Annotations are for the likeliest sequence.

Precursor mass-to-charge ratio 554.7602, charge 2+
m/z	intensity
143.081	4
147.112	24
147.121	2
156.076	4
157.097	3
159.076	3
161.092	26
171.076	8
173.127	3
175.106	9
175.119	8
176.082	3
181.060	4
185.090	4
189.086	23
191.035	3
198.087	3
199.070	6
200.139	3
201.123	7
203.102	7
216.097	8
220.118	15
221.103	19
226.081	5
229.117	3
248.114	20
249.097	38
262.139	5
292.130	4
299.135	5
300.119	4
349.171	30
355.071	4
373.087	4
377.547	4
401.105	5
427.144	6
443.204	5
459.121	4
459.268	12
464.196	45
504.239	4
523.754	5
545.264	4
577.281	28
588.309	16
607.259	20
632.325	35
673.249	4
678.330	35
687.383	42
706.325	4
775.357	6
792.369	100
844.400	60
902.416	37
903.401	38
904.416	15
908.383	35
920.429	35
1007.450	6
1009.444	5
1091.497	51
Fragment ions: 147.112 is y1 +K, 262.139 is y2 +D, 349.171 is y3 +S, 464.196 is y4 +D, 577.281 is y5 +L, 678.330 is y6 +T, 792.369 is y7 +N, 920.429 is y8 +Q, 504.239 is y9++ +S, 189.086 is b2 +TS, 902.416 is y8-H2O, 903.401 is y8-NH3, 171.076 is b2-H2O, 299.135 is b3-H2O, 300.119 is b3-NH3, 161.092 is a2, 198.087 is SQ-H2O internal, 201.123 is LD-CO internal, 216.097 is SQ internal, 229.117 is LD internal
Suggested sequence: TSQNTLDSDK
Match probability: 99%
PTMs: none
Formula: C43H73N13O21
Error: +1.3 ppm
From protein: Triple functional domain protein (TRIO, O75962)
Taxon: Homo sapiens
Observed mass: 1107.506 Da

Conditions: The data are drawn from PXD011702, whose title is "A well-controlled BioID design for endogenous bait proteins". This one is from Homo sapiens. Sample conditions: strain: HCT116; material: cells; treatment: doxorubicin and biotin; dose: doxorubicin 1 µM; biotin 50 µM; time: 24 h; medium: McCoy's 5A with dialyzed FBS; extract: streptavidin enrichment of biotinylated proteins. Enzymatic digestion was performed using trypsin. Which instrument? Q Exactive. Where isotope peaks gave a fragment's charge, it was converted to its singly charged m/z.